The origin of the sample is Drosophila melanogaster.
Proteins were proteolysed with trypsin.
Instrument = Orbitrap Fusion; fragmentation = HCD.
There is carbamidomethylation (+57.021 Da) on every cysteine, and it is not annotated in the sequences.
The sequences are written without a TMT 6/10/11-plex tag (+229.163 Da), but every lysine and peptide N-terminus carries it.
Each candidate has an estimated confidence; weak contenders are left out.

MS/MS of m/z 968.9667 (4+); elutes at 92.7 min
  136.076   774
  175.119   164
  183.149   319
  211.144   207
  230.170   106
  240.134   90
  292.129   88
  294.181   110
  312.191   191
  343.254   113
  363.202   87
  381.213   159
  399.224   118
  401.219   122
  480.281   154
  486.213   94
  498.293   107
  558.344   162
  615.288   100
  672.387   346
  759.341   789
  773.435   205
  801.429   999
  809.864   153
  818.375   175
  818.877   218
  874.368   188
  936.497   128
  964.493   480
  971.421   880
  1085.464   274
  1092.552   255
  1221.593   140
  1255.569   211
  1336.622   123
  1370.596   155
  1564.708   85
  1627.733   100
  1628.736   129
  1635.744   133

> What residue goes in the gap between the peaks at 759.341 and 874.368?
Gap 115.027: aspartate (D), residue mass 115.027.

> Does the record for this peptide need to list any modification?
No reportable modification.

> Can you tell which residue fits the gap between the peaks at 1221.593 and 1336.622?
The gap equals 115.029 and corresponds to aspartate (D), which has a residue mass of 115.027.

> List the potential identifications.
LGGTNEYQEDNNAPITSVIGSLDGLNPDGSYNYR
Chance of being right: 0.99

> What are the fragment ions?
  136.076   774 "immonium Y"
  175.119   164 "y1"
  183.149   319 "int PI-28"
  211.144   207 "int PI"
  230.170   106 "whole tag"
  240.134   90 "?"
  292.129   88 "int YQ"
  294.181   110 "int PIT-18"
  312.191   191 "int PIT"
  343.254   113 "b1"
  363.202   87 "?"
  381.213   159 "?"
  399.224   118 "int PITS"
  401.219   122 "?"
  480.281   154 "?"
  486.213   94 "y8^2"
  498.293   107 "int PITSV"
  558.344   162 "b4"
  615.288   100 "y4"
  672.387   346 "b5"
  759.341   789 "y6"
  773.435   205 "a6"
  801.429   999 "b6"
  809.864   153 "?"
  818.375   175 "?"
  818.877   218 "?"
  874.368   188 "y7"
  936.497   128 "a7"
  964.493   480 "b7"
  971.421   880 "y8"
  1085.464   274 "y9"
  1092.552   255 "b8"
  1221.593   140 "b9"
  1255.569   211 "y11"
  1336.622   123 "b10"
  1370.596   155 "y12"
  1564.708   85 "b12"
  1627.733   100 "y15"
  1628.736   129 "y15 iso1"
  1635.744   133 "b13"

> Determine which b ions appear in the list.
b1, b4, b5, b6, b7, b8, b9, b10, b12 and b13.

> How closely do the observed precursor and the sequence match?
A theoretical m/z of 968.9658 puts the error at +1.0 ppm.

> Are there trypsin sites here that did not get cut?
Missed sites: 0.

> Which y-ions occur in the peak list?
y1, y4, y6, y7, y8, y9, y11, y12 and y15.